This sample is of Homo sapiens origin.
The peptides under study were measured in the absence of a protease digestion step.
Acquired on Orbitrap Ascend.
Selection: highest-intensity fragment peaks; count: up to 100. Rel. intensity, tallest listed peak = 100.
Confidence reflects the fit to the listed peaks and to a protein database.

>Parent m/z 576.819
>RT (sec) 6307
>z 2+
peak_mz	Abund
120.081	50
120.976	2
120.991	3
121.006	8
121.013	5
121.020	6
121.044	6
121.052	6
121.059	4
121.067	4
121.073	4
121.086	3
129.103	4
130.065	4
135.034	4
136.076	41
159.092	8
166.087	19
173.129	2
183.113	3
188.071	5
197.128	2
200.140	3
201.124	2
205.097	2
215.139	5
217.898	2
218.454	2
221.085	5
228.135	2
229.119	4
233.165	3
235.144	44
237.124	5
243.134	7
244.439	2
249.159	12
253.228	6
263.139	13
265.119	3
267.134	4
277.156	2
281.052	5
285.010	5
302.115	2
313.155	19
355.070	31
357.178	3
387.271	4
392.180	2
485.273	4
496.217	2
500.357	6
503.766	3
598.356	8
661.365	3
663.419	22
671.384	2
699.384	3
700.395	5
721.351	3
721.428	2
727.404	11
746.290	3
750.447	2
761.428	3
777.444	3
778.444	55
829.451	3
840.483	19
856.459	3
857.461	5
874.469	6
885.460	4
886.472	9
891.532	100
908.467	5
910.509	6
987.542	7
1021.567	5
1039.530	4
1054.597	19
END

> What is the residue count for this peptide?
Length: 9 residues.

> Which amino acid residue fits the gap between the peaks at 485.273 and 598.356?
Taking the difference yields 113.083, in agreement with leucine or isoleucine (L/I), residue mass 113.084.

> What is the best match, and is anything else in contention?
IEKNIELFF - 99%

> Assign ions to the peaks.
166.087 is y1; 313.155 is y2; 910.509 is y7; 243.134 is b2; 485.273 is b4; 598.356 is b5; 727.404 is b6; 840.483 is b7; 215.139 is a2; 357.178 is internal-NIE; 120.081 is imm. F
Probable co-eluting peptide: VYLDYIRVI [z=2] - 263.139 is b2; 387.271 is y3; 500.357 is y4; 663.419 is y5; 778.444 is y6; 891.532 is y7; 1054.597 is y8